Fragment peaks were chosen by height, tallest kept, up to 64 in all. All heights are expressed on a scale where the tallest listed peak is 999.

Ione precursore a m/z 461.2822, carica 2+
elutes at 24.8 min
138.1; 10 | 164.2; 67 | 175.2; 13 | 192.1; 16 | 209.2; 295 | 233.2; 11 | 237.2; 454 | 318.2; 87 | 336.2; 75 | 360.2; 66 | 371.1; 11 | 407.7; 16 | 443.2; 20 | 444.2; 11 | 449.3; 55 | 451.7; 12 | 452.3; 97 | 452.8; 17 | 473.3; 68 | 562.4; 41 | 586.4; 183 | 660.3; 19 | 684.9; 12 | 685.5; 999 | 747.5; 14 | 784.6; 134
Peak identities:
mz,ion
175.2,y1+
360.2,y3+
473.3,y4+
586.4,y5+
685.5,y6+
784.6,y7+
237.2,b2+
336.2,b3+
449.3,b4+
562.4,b5+
747.5,b7+
318.2,b3-H2O+
209.2,a2+
452.3,precursor-H2O++
Best candidate: HVVIIGQR
Posterior probability: 99%
Modified residues: none
Precursor error: -6.2 ppm
Bond coverage: 6 of 7
Protein match: 40S ribosomal protein S7 (AB1Y20_011119, A0AB34ILN5)
Stretches of unproven order: G6-Q7

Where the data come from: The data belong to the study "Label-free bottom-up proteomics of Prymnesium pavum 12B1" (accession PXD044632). Taxon: Prymnesium parvum. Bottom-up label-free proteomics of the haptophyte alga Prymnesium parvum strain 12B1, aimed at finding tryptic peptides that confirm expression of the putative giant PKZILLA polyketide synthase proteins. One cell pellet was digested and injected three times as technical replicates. Conditions of this sample: strain: 12B1; material: lyophilized cell pellet; extract: tryptic peptides (urea/SDS lysate). Proteins were subjected to digestion with trypsin. Tandem mass spectra were obtained on Orbitrap Fusion by means of CID fragmentation. Fragment m/z values are accurate only to about 0.5.